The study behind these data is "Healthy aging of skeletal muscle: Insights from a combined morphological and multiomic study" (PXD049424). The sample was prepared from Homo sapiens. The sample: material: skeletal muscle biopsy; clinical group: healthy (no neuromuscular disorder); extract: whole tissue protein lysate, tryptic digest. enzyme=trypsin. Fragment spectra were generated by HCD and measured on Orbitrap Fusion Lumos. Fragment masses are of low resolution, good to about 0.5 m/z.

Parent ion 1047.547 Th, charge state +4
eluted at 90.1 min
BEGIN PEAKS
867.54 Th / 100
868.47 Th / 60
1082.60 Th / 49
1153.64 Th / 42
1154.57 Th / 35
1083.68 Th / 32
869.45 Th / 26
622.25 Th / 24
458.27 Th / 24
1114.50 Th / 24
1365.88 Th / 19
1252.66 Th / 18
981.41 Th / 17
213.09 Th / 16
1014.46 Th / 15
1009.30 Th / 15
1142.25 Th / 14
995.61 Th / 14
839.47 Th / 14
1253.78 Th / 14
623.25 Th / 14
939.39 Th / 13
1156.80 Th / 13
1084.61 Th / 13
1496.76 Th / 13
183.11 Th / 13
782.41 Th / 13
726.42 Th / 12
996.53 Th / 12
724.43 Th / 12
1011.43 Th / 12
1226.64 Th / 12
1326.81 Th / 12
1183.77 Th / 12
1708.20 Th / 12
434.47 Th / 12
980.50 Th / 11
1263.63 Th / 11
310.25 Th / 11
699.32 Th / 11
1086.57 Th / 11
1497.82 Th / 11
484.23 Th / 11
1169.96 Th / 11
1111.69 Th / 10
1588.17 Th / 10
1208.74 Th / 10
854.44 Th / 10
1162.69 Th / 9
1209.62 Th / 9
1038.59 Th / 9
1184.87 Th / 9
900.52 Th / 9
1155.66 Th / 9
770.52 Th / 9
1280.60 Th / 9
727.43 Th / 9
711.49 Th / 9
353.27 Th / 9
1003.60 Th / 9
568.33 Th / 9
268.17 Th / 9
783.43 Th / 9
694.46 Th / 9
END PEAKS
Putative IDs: {"LPGISETAMIFAGVDVTKEPIPVLPTVHYNM(+15.99)GGIPTNYK picked at isotope +1": "70%", "LPGISETAMIFAGVDVTKEPIPVLPTVHYN(+0.98)M(+15.99)GGIPTNYK": "10%"}
Measured neutral mass: 4186.159 Da (M+1 peak)
Fragment ions (first sequence): a2 at 183.11, b3 at 268.17, y2 at 310.25, a4 at 353.27, y5 at 622.25, y15++ at 854.44, b9 at 900.52, b19++ at 980.50, b10-H2O at 995.61, y18++ at 1009.30, y20++ at 1114.50, b23++ at 1183.77